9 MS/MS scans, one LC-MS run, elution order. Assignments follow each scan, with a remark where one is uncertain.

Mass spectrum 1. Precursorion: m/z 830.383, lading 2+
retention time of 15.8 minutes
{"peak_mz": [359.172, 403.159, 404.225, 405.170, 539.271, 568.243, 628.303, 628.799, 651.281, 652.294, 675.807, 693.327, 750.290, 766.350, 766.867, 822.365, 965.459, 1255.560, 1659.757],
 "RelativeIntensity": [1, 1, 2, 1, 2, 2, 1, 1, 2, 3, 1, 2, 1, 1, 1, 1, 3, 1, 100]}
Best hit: GAFEYQGQKC(+57.02)SAASR
Reliability: probable
Peak labels: 404.225 = y4, 405.170 = b4, 568.243 = b5, 628.303 = y11²⁺, 628.799 = y11²⁺ iso1, 651.281 = y6, 766.350 = y13²⁺, 1255.560 = y11, 1659.757 = parent

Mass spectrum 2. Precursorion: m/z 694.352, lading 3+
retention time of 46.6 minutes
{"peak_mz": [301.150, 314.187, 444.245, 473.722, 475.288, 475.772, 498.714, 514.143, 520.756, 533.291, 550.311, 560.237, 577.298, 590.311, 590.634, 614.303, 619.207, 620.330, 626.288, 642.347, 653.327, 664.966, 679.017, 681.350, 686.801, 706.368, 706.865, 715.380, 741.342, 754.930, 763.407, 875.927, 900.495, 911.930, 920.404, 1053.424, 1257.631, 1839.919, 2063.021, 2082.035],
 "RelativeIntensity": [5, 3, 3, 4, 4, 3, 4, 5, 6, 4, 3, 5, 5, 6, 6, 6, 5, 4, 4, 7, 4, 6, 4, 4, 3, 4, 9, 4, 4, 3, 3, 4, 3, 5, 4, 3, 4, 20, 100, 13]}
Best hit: QIAEDLGKLDSYSADEKAK
Reliability: possible
Peak labels: 475.288 = y4, 475.772 = b9-H2O²⁺, 533.291 = b10-H2O²⁺, 577.298 = b11-NH3²⁺, 590.311 = y5, 653.327 = b6-NH3, 706.368 = y13²⁺, 875.927 = y16-H2O²⁺, 911.930 = y17-NH3²⁺, 1839.919 = y17

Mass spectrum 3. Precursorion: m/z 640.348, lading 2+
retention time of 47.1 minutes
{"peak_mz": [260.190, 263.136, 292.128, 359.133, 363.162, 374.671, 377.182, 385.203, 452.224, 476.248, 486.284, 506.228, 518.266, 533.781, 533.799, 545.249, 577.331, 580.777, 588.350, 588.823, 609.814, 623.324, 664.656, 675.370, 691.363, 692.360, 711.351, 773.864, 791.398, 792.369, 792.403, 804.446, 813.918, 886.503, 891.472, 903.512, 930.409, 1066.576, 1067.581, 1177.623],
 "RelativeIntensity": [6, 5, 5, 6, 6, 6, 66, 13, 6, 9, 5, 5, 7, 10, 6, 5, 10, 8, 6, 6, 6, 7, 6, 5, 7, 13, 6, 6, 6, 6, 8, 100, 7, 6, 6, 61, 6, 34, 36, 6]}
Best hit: NVYVINSETIK
Reliability: probable
Peak labels: 377.182 = b3, 476.248 = b4, 533.799 = y9²⁺, 691.363 = y6, 804.446 = y7, 903.512 = y8, 1066.576 = y9, 1067.581 = y9 iso1

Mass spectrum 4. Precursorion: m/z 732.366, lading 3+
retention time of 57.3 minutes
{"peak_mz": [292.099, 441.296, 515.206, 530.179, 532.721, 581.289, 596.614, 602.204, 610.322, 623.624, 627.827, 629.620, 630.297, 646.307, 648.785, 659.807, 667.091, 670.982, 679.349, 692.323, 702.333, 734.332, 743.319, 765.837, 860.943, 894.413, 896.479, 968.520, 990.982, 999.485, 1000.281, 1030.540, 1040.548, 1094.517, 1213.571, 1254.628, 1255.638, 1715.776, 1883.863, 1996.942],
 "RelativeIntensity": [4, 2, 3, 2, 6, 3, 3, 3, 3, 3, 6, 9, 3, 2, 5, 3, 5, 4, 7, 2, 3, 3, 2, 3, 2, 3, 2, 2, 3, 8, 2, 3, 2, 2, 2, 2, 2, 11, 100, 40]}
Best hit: VVLPAWC(+57.02)DSHTHIVYAGNR
Reliability: probable
Peak labels: 515.206 = int PAWC(+57.02), 627.827 = y11²⁺, 679.349 = y6, 702.333 = b12²⁺, 1030.540 = y9, 1254.628 = y11, 1255.638 = y11 iso1, 1715.776 = y14, 1883.863 = y16, 1996.942 = y17

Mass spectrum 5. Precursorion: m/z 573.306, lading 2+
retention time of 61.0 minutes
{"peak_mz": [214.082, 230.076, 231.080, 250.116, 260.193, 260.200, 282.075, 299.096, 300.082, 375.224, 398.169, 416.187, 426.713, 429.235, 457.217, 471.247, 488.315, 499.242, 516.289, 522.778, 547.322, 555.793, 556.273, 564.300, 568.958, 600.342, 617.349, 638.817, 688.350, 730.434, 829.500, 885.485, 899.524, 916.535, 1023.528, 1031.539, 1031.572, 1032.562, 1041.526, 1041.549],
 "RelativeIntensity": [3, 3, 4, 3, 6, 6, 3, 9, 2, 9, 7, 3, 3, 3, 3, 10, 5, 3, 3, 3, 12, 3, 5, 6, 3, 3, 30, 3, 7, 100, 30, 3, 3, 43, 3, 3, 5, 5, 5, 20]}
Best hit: NDSVIELDLK
Reliability: confident
Peak labels: 230.076 = b2, 260.200 = y2, 299.096 = b3-H2O, 300.082 = b3-NH3, 375.224 = y3, 398.169 = b4-H2O, 429.235 = int SVIE, 471.247 = int IELD, 488.315 = y4, 516.289 = y9²⁺, 564.300 = parent-H2O²⁺, 617.349 = y5, 730.434 = y6, 829.500 = y7, 899.524 = y8-NH3, 916.535 = y8, 1031.572 = y9

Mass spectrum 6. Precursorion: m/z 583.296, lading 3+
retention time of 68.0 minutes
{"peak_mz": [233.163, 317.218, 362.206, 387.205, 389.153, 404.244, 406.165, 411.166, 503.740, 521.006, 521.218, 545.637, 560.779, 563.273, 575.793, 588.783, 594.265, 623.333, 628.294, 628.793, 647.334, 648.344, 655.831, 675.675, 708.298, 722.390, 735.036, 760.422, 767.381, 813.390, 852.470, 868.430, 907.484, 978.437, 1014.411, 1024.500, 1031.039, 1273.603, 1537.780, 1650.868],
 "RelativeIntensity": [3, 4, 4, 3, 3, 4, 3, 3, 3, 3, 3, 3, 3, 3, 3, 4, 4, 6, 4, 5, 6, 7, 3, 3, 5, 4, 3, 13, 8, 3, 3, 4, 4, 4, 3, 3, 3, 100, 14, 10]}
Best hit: TIFIPGNHDWYSGIK
Reliability: confident
Peak labels: 317.218 = y3, 362.206 = b3, 404.244 = y4, 588.783 = y10²⁺, 628.294 = y11-H2O²⁺, 628.793 = y11-NH3²⁺, 767.381 = y13²⁺, 868.430 = y7, 1273.603 = y11

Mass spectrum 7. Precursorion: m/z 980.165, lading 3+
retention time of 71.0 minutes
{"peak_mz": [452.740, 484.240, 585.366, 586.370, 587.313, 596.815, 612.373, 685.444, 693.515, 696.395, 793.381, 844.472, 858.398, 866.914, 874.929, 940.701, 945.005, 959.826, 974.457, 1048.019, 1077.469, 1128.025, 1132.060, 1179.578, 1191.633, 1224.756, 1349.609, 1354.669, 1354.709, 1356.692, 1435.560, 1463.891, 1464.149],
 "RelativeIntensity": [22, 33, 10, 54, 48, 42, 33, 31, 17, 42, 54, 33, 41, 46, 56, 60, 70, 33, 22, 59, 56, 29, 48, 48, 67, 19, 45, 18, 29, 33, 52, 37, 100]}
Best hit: KGDVVIYESTVYPGVTEEQC(+57.02)VPVLEK
Reliability: probable
Peak labels: 452.740 = b8²⁺, 484.240 = int PGVTE, 585.366 = y5, 587.313 = b11-H2O²⁺, 612.373 = b6, 844.472 = y7, 1048.019 = b19²⁺, 1128.025 = b20²⁺, 1191.633 = b11, 1354.669 = b12

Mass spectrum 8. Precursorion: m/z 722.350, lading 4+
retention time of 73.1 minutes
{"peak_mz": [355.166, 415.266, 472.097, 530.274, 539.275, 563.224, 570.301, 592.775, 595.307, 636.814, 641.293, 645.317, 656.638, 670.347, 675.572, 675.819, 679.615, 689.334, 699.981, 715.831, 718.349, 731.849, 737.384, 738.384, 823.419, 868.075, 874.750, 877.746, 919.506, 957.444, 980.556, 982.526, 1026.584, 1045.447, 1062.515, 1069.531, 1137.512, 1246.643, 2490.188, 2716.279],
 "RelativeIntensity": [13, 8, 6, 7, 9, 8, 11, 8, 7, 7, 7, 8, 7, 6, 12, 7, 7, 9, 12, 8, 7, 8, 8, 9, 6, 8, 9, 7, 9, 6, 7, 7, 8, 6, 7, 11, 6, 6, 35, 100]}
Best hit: GLPEGAELGPHGIMVFHDYEDGLAYAK
Reliability: possible
Peak labels: 563.224 = int FHDY, 641.293 = y11²⁺, 737.384 = y7, 2490.188 = y23, 2716.279 = y25

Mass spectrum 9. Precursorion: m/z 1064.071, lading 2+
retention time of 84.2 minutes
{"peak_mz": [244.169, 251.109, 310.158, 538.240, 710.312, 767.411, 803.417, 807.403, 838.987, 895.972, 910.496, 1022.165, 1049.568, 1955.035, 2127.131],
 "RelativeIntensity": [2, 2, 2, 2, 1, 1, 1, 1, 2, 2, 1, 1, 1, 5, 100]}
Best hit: TAHPMGVLSALTSALTAFNPK
Reliability: probable
Peak labels: 244.169 = y2, 538.240 = b5, 767.411 = b16-H2O²⁺, 807.403 = b8, 1049.568 = y10, 1955.035 = y19, 2127.131 = parent

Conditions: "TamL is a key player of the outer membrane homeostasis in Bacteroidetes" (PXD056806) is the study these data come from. Sample: Flavobacterium johnsoniae. Outer membrane or OMV proteins digested by FASP with trypsin; nanoLC (C18 Aurora 25 cm, 60 min gradient) on timsTOF Pro with DDA-PASEF. Proteolysis: trypsin. These spectra were measured on timsTOF Pro.